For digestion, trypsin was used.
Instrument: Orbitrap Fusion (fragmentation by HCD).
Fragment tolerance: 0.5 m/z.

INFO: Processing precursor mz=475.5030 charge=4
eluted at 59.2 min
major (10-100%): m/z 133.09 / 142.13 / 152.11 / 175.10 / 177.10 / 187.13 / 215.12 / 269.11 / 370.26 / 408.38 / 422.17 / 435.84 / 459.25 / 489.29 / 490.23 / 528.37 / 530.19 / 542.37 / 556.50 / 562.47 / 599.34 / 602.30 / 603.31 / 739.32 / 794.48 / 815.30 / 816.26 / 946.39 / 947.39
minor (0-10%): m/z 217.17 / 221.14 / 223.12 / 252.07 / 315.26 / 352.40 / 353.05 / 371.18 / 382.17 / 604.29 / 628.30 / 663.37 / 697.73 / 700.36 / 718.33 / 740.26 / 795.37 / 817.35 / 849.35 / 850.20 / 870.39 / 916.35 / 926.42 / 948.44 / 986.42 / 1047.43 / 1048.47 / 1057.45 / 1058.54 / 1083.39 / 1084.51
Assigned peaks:
m/z 175.10: y1 +R
m/z 489.29: y4 +SNL
m/z 602.30: y5 +I
m/z 739.32: y6 +H
m/z 370.26: y6^2
m/z 870.39: y7 +M
m/z 435.84: y7^2
m/z 663.37: y11^2
m/z 794.48: y13^2 +FD
m/z 530.19: y13^3
m/z 562.47: y14^3 +P
m/z 215.12: b2 +LT
m/z 459.25: b4 +PF
m/z 187.13: a2
m/z 490.23: y4 isotope
m/z 603.31: y5 isotope
m/z 740.26: y6 isotope
First choice: LTPFDRAIDMHISNLR [0.99]
Monoisotopic mass: 1897.9833 Da; Precursor error: -0.2 ppm; Matched intensity: 53%; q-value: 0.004; Measured neutral mass: 1897.983 Da; Residues whose order the peaks leave open: L1-T2, R6-D9, S13-L15